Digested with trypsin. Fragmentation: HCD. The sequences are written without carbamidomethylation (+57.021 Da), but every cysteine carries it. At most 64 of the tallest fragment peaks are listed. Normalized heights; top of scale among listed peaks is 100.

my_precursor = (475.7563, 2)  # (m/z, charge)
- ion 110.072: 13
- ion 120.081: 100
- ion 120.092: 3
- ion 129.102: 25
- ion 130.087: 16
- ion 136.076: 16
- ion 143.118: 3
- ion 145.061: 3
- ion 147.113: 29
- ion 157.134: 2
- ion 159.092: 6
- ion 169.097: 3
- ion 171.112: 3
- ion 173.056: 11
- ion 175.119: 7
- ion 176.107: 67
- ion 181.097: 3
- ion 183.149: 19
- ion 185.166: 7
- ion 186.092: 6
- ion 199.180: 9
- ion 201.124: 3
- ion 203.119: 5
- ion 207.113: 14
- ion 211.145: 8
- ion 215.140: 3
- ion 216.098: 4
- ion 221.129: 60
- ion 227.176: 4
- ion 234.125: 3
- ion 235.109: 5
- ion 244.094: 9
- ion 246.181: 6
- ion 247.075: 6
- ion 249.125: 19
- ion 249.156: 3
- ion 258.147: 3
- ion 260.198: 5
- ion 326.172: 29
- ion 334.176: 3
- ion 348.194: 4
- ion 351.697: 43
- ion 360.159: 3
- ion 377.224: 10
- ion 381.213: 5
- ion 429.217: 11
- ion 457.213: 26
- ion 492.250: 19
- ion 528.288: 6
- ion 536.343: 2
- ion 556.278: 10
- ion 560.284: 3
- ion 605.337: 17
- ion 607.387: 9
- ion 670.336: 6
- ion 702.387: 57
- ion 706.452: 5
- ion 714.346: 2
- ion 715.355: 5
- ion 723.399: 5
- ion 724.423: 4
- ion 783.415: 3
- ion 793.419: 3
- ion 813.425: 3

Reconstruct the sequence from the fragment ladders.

Precursor: m/z 475.7563; charge: 2+; neutral mass: 949.498 Da.

From a start of water plus a proton (19.018), the y ions read from the C-terminal end:
y1 147.113: +128.095 = K
y2 246.181: +99.068 = V
y3 377.224: +131.043 = M
y4 492.250: +115.026 = D
y5 605.337: +113.087 = L/I
y6 702.387: +97.050 = P
Subtracting the last y ion from MH+: 248.12 = tentatively F + T, order unknown

From these steps alone: [gap 248.12]PLDMVK. Mass does not tell L from I, so L stands for either.

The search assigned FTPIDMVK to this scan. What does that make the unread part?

248.12 Da is FT, whose residues add up to 248.116.
Total: 949.494 Da calculated, 949.498 Da from the precursor.

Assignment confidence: confident, 99%
Labelled peaks: 120.081 -> imm(F); 129.102 -> y1-H2O; 130.087 -> y1-NH3; 147.113 -> y1; 183.149 -> PI-CO internal; 211.145 -> PI internal; 221.129 -> a2; 246.181 -> y2; 247.075 -> DM internal; 249.125 -> b2; 326.172 -> PID internal; 351.697 -> y6++; 360.159 -> IDM internal; 377.224 -> y3; 457.213 -> PIDM internal; 492.250 -> y4; 556.278 -> b5-H2O; 605.337 -> y5; 702.387 -> y6